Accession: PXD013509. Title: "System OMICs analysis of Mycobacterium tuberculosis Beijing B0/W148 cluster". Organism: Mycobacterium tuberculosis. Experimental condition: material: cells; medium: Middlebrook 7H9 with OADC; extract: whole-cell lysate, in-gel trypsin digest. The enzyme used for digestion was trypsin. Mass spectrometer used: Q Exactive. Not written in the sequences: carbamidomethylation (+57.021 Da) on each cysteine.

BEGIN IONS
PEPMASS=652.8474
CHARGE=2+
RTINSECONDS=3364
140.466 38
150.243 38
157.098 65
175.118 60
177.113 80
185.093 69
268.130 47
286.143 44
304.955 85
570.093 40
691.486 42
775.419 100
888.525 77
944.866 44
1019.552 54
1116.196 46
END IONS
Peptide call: SPTMLATDLSLR 90%
PTMs: none
Theoretical neutral mass: 1303.6806 Da
Precursor mass error: -0.3 ppm
Share of listed intensity explained: 56%
Cleavages seen: 5 of 11
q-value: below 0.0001
From protein: Catalase-peroxidase (katG, P9WIE5)
Protein positions: 374-385
Neutral mass: 1303.680 Da
Stretches of unproven order: S1-P2, A6-L11
Ion assignments: 157.098 (a2); 175.118 (y1); 185.093 (b2); 268.130 (b3-18); 286.143 (b3); 775.419 (y7); 888.525 (y8); 1019.552 (y9)